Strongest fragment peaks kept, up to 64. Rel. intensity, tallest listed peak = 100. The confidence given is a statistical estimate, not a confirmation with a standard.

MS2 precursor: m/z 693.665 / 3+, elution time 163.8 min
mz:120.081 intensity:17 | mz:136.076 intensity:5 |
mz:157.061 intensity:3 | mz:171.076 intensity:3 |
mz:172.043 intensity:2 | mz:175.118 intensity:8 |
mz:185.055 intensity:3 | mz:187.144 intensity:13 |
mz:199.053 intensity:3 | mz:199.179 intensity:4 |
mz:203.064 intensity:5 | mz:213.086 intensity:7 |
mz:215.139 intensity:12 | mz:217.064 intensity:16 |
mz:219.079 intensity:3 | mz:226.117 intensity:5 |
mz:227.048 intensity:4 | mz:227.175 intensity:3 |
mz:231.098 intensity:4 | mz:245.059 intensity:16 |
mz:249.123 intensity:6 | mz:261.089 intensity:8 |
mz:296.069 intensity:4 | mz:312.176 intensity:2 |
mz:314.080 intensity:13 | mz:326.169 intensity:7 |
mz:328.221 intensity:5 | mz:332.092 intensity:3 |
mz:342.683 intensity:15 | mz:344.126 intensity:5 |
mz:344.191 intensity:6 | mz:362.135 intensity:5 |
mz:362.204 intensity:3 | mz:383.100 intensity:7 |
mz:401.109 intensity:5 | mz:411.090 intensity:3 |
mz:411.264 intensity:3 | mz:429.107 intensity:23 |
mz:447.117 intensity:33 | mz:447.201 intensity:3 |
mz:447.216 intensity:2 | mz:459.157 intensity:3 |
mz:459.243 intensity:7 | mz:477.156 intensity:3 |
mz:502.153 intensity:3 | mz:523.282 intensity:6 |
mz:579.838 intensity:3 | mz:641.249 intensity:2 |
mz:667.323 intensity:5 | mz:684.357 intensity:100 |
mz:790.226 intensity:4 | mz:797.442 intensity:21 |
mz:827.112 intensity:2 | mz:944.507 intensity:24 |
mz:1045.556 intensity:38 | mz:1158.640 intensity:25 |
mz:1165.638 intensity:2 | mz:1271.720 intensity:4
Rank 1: C(+39.99)TSDMETILTFIPQFHR [tentative]
Observed mass: 2077.973 Da
Peak identities:
175.12,y1
312.18,y2
459.24,y3
684.36,y5
342.68,y5++
797.44,y6
944.51,y7
1045.56,y8
523.28,y8++
1158.64,y9
1271.72,y10
245.06,b2
332.09,b3
447.12,b4
667.32,y5-NH3
227.05,b2-H2O
314.08,b3-H2O
429.11,b4-H2O
217.06,a2
185.06,int. SD-H2O
187.14,int. TI-CO
199.18,int. IL-CO
203.06,int. SD
213.09,int. ET-H2O
215.14,int. TI
226.12,int. PQ
227.18,int. IL
231.10,int. ET
249.12,int. TF
261.09,int. ME
328.22,int. TIL
344.13,int. MET-H2O
362.14,int. MET
120.08,imm. F

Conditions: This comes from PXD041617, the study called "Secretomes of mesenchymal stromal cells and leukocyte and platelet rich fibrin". The sample analysed here came from Homo sapiens. Sample details: material: L-PRF conditioned medium; extract: conditioned medium, 3 kDa ultrafiltration. Peptides were produced with trypsin as the protease. Spectra from LTQ Orbitrap Elite, fragmentation method HCD.